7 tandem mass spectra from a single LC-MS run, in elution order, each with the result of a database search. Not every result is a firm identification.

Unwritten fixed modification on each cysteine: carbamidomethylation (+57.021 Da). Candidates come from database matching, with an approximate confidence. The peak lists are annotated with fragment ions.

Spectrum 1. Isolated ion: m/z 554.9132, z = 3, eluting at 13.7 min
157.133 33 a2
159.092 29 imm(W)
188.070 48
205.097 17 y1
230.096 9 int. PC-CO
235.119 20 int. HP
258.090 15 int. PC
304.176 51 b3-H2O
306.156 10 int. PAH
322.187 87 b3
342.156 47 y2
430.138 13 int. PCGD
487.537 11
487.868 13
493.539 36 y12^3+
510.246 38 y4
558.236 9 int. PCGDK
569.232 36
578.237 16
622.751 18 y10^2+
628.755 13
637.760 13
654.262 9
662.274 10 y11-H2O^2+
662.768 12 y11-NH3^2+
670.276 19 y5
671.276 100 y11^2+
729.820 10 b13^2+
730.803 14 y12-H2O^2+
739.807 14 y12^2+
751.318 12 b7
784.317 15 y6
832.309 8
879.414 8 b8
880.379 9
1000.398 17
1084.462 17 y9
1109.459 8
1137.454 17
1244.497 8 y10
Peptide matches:
1) AIHPCGDKNCPAHW	confident, 99%
Modified residues: only the fixed ones | Chemical formula: C71H103N23O20S2 | Theoretical neutral mass: 1661.7191 Da | Protein: ADAMTS-like protein 2 (Adamtsl2, Q7TSK7) | Measured neutral mass: 1661.718 Da | Residues whose order the peaks leave open: A1-I2, G6-D7, P11-A12

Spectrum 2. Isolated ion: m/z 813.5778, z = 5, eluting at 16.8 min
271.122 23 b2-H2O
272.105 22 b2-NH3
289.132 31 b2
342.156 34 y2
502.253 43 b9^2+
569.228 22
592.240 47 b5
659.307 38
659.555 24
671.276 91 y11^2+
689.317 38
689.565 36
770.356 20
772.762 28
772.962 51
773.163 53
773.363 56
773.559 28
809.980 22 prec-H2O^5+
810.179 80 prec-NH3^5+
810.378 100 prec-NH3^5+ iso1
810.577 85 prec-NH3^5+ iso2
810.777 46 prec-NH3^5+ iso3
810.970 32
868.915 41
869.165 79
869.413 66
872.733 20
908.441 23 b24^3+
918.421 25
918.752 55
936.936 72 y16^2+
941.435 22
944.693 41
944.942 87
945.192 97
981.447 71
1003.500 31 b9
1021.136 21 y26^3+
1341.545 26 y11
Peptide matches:
1) CKTSDGRVVPESQCQTETKPLAIHPCGDKNCPAHW	possible, 60%
Measured neutral mass: 4062.853 Da

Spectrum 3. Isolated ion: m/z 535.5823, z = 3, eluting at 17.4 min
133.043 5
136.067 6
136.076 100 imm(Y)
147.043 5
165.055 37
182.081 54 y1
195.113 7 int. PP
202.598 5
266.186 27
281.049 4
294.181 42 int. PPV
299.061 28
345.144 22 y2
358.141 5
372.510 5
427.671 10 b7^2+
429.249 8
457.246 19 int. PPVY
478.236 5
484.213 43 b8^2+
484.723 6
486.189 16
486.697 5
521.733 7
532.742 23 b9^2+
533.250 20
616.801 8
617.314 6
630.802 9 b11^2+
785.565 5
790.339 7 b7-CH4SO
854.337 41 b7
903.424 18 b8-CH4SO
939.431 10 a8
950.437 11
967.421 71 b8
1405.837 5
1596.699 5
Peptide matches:
1) [-17.0265]-QSPHM[+15.9949]HHLPPVYY	probable, 85%
Modified residues: cyclisation to pyroglutamate on the N-terminus and oxidation on M5 | Chemical formula: C75H101N19O19S | Theoretical neutral mass: 1603.7242 Da | Protein: ADAMTS-like protein 2 (Adamtsl2, Q7TSK7) | Measured neutral mass: 1603.725 Da | Residues whose order the peaks leave open: Q1-H7, P10-V11

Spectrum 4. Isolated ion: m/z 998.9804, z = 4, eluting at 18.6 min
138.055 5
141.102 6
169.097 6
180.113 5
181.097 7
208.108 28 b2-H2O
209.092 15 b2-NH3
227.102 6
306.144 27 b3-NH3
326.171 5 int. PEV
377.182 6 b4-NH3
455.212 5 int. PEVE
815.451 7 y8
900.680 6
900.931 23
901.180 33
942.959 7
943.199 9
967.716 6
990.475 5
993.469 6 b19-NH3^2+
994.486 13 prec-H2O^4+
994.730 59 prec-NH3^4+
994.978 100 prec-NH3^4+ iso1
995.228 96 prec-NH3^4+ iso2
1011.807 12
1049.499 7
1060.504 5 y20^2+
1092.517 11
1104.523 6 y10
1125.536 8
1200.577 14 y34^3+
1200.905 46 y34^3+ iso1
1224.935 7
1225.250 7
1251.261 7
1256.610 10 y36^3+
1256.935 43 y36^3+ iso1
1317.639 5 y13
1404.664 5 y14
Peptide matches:
1) QPPAPEVELGPSRGQESNEVCKQASGGVCEGPPRGKGF	possible, 60%
Measured neutral mass: 3991.892 Da

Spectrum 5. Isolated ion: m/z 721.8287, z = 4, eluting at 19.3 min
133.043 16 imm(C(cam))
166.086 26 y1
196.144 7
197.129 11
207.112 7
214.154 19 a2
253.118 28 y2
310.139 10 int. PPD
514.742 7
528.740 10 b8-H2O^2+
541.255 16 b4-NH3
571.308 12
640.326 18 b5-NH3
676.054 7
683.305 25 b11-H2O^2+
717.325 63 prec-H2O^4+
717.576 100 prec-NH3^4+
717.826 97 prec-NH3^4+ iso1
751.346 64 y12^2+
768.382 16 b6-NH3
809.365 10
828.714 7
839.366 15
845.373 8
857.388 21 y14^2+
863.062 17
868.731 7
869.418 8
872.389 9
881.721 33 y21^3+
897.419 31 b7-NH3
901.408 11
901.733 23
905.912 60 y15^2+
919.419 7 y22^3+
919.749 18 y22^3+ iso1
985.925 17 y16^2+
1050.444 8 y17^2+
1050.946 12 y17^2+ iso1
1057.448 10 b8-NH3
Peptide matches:
1) QLCRVQECPPDGRSFREEQCVSF	probable, 90%
Modified residues: only the fixed ones | Chemical formula: C119H186N38O40S3 | Theoretical neutral mass: 2883.2851 Da | Protein: ADAMTS-like protein 2 (Adamtsl2, Q7TSK7) | Measured neutral mass: 2883.286 Da | Residues whose order the peaks leave open: C3-Q6, P10-D11, G12-V21

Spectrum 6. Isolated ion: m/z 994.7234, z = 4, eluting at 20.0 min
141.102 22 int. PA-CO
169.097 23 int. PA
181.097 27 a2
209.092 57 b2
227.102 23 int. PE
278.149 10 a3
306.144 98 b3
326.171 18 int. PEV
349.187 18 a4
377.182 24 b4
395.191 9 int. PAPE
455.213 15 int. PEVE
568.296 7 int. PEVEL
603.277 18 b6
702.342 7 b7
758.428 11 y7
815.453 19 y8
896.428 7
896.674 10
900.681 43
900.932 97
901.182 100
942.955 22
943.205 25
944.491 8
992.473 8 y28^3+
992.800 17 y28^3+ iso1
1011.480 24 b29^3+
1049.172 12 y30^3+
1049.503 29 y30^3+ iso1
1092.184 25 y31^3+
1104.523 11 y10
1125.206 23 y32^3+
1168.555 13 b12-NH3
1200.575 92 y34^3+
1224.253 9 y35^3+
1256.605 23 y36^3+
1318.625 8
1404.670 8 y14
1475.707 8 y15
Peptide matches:
1) [-17.0265]-QPPAPEVELGPSRGQESNEVCKQASGGVCEGPPRGKGF	probable, 90%
Modified residues: cyclisation to pyroglutamate on the N-terminus | Chemical formula: C167H263N51O58S2 | Theoretical neutral mass: 3974.8639 Da | Protein: ADAMTS-like protein 2 (Adamtsl2, Q7TSK7) | Measured neutral mass: 3974.864 Da | Residues whose order the peaks leave open: Q1-P2, P5-E6, L9-G10, P11-Q23, S25-V28, P32-F38

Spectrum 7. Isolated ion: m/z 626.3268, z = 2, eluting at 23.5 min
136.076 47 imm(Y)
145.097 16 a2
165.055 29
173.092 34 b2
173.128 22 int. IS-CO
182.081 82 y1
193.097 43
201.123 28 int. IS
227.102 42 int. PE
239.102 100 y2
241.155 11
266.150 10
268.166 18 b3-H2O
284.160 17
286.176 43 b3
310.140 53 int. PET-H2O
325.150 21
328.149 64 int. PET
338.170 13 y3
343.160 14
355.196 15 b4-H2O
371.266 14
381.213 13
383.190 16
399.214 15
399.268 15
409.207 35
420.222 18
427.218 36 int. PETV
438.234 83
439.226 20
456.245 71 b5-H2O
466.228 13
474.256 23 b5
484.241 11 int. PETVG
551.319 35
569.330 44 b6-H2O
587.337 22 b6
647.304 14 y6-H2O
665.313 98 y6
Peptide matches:
1) TAISTIPETVGY	confident, 99%
Modified residues: none | Chemical formula: C56H90N12O20 | Theoretical neutral mass: 1250.6394 Da | Protein: Nidogen-1 (Nid1, P10493) | Measured neutral mass: 1250.639 Da | Residues whose order the peaks leave open: T1-A2, S4-T5, P7-T9

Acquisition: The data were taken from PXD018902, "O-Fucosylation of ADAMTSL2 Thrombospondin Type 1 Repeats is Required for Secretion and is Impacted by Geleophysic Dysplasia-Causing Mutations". Species sampled: Mus musculus. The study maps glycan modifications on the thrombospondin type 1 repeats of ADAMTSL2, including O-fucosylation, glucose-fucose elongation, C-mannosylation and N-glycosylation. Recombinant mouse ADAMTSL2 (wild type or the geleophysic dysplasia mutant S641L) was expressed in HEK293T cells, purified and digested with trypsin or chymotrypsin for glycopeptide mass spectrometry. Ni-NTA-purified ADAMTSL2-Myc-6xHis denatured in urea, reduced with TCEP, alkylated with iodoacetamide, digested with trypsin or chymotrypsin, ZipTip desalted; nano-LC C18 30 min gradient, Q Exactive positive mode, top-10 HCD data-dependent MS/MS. Recorded for this sample: strain: HEK293T (expression host); material: purified recombinant ADAMTSL2-Myc-6xHis protein. Peptides were produced with chymotrypsin as the protease. The peptide ions were fragmented by HCD; the mass spectrometer was Q Exactive.